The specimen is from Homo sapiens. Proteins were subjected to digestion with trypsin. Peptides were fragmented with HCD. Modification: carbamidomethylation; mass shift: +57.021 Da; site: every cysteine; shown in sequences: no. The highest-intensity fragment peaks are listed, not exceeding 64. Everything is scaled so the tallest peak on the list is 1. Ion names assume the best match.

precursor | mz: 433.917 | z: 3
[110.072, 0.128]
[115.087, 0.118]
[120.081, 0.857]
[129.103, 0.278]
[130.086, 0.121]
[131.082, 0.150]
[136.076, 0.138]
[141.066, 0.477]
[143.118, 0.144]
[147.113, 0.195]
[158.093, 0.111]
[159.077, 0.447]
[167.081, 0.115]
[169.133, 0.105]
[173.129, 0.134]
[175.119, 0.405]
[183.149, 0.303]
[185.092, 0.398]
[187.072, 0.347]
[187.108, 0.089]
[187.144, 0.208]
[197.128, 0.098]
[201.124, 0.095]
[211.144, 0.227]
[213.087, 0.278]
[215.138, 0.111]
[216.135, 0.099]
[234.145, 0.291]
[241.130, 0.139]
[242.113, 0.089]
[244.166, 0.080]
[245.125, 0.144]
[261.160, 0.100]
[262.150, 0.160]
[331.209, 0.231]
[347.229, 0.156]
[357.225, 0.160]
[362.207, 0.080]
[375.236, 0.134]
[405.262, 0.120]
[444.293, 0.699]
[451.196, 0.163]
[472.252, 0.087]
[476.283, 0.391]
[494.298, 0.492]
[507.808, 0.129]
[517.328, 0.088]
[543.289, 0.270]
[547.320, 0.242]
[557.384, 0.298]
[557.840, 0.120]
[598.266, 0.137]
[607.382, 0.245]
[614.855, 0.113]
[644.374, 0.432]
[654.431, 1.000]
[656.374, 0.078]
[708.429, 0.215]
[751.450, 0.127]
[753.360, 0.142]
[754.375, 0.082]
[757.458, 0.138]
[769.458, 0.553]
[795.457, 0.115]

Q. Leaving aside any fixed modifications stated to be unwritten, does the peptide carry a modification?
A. No modifications to list.

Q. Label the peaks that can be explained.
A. y1 +R (175.119) | y2 +S (262.150) | y3 +L (375.236) | y4 +T (476.283) | y5 +A (547.320) | y6 +P (644.374) | y7 +L (757.458) | y9++ +TR (507.808) | y11++ +DV (614.855) | b2 +AD (187.072) | b5 +VTR (543.289) | b6 +L (656.374) | y1-NH3 (158.093) | y2-NH3 (245.125) | y3-H2O (357.225) | a2 (159.077) | int. DVTR (472.252)

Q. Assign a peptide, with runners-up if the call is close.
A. ADVTRLPATLSR
Confidence: 99%
Also possible: none close

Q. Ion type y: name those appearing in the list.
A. y1, y2, y3, y4, y5, y6, y7, y9 and y11.